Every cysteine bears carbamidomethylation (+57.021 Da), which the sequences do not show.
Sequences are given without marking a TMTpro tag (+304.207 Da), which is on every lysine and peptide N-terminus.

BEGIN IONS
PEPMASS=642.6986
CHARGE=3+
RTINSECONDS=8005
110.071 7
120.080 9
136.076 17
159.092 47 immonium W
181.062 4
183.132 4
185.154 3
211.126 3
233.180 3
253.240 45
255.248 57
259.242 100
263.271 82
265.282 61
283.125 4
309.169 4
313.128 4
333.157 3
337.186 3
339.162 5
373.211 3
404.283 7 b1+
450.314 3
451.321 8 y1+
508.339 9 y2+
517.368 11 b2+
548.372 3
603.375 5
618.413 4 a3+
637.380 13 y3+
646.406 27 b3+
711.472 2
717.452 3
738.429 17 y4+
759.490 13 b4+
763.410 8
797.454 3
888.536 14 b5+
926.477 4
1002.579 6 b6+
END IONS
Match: VIELENWTEGK
Assignment confidence: 99%
Modifications: only the fixed ones
Theoretical neutral mass: 1925.0755 Da
Precursor mass error: -0.8 ppm
Explained intensity: 28%
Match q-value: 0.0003
Measured neutral mass: 1925.074 Da

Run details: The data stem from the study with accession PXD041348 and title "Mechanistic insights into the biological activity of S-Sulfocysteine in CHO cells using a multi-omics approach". This one is from Cricetulus griseus. The sample: run type: fraction series; strain: CHO-K1 GS; material: cells; extract: tryptic peptides, high pH reversed-phase fraction; fraction: fraction 3. The protein sample was treated with trypsin for digestion. The mass spectrometer was timsTOF Pro.